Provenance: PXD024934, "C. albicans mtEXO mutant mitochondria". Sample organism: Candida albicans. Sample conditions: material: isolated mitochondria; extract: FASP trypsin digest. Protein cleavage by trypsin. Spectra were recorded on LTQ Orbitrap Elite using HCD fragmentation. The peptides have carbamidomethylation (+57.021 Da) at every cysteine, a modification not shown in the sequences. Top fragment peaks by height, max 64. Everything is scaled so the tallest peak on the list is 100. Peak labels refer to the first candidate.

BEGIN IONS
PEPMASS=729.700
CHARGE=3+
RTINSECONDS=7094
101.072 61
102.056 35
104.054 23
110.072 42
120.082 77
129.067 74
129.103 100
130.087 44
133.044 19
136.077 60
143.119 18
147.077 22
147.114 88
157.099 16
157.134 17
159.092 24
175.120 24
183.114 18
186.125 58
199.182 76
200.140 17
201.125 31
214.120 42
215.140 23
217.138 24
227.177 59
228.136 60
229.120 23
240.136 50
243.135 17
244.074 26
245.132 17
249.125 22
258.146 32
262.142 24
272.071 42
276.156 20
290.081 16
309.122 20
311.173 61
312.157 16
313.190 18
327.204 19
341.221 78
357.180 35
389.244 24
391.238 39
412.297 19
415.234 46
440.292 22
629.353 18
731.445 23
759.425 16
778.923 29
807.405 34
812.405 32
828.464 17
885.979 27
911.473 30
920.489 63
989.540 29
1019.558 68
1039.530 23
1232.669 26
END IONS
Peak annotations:
m/z 101.07: imm Q
m/z 102.06: a(1)
m/z 110.07: imm H
m/z 120.08: imm F
m/z 129.10: y(1)-H2O
m/z 130.09: y(1)-NH3
m/z 133.04: imm C(cam)
m/z 147.11: y(1)
m/z 258.15: y(2)-H2O
m/z 272.07: b(2)-H2O
m/z 276.16: y(2)
m/z 290.08: b(2)
m/z 389.24: y(3)
m/z 778.92: y(13)++
m/z 828.46: y(14)++
Interpretation: ECQNVFDHLDKVEAILEK (high, 90%)
PTMs: only the fixed ones; Formula: C95H151N25O32S; Monoisotopic mass: 2186.0678 Da; Explained intensity: 28%; Bonds covered: 6 of 17; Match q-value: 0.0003; Protein: Glutathione S-transferase omega-like 2 (ECM4, A0A1D8PS56); Protein positions: 211-228; Precursor neutral mass: 2186.078 Da
Likely co-fragmented peptide: INEIEEINLPFK (2+), giving b(2) 228.14, b(3) 357.18, y(3) 391.24, y(6) 731.45, y(8) 989.54